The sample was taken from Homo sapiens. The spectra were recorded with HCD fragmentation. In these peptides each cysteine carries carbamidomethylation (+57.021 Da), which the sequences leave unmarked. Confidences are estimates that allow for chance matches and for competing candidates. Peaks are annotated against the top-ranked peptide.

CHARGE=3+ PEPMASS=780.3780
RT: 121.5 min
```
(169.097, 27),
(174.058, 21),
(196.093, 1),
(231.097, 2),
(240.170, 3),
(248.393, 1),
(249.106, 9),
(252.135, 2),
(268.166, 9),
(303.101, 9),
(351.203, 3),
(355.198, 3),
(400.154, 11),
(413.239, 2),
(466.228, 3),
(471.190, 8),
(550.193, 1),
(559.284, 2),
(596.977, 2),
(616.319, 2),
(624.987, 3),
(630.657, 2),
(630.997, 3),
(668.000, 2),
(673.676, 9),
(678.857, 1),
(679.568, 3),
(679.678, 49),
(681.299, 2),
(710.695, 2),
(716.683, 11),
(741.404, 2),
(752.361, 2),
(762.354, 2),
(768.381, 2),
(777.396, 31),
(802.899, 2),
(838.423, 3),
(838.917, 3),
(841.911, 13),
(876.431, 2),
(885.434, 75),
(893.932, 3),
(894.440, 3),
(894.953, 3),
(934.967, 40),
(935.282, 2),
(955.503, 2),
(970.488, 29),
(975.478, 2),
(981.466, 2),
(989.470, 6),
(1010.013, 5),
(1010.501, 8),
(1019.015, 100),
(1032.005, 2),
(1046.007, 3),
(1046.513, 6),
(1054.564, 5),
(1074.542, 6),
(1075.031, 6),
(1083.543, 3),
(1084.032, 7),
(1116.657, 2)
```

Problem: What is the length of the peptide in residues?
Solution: Number of residues: 20.

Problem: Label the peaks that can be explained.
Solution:
249.106	y2 +TE
1054.564	y9
777.396	y13++
841.911	y14++ +E
885.434	y15++ +S
934.967	y16++ +V
970.488	y17++ +A
1019.015	y18++ +P
679.678	y18+++
1083.543	y19++ +E
174.058	b1 +(ac)-M
303.101	b2 +E
400.154	b3 +P
471.190	b4 +A
989.470	b17++
1046.007	b18++ +L
231.097	y2-H2O
876.431	y15-H2O++
1010.013	y18-H2O++
1010.501	y18-NH3++
1075.031	y19-NH3++
169.097	internal-PA
268.166	internal-PAV
355.198	internal-PAVS
1046.513	b18++ iso1

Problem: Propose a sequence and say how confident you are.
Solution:
  (ac)-MEPAVSEPMRDQVARTHLTE [firm, 99%]